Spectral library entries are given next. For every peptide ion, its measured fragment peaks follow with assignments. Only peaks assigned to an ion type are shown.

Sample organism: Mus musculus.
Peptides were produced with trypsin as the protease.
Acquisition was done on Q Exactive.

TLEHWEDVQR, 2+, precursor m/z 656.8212
101.072 145 Imm-Q
110.072 970 Imm-H
112.088 94 Imm-R-NH3
159.093 83 Imm-W
175.120 494 y1
187.145 791 a2
215.141 261 b2
249.100 155 internal-EH-H2O
267.110 200 internal-EH
286.153 91 y2-NH3
324.146 150 internal-HW
402.247 377 y3
408.192 108 y6-NH3(2+)
453.192 82 internal-EHW
453.249 102 a4
481.241 149 b4
485.233 450 y7(2+)
517.278 180 y4
540.751 314 y8-H2O(2+)
549.753 155 y8(2+)
646.318 449 y5
648.306 83 parent-NH3(2+)
667.326 79 b5
832.399 999 y6
969.467 358 y7
1098.488 165 y8
P(correct): 99%